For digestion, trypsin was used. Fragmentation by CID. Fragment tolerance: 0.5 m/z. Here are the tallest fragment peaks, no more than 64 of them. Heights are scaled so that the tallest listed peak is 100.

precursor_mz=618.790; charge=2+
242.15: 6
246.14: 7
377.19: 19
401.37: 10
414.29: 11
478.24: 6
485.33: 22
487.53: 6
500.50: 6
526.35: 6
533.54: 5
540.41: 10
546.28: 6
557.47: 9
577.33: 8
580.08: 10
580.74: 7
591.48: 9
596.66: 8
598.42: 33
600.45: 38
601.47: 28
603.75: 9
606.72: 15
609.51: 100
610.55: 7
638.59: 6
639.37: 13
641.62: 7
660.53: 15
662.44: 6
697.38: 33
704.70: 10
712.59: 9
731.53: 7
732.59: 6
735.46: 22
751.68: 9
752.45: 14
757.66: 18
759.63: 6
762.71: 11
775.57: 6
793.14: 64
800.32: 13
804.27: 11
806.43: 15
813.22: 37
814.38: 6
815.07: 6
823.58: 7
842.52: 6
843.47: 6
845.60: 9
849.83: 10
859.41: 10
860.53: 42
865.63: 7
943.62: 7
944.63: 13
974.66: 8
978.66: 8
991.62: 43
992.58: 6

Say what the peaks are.
414.29 is y3 +DNR(+10.01), 485.33 is y4 +A, 598.42 is y5 +L, 697.38 is y6 +V, 860.53 is y7 +Y, 991.62 is y8 +M, 246.14 is b2 +NM, 377.19 is b3 +M, 540.41 is b4 +Y, 639.37 is b5 +V, 752.45 is b6 +L, 823.58 is b7 +A, 842.52 is y7-H2O, 735.46 is b6-NH3, 806.43 is b7-NH3, 609.51 is parent-H2O(2+), 992.58 is y8 M+1

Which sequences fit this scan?
NMMYVLADNR(+10.01) (very high, 99%)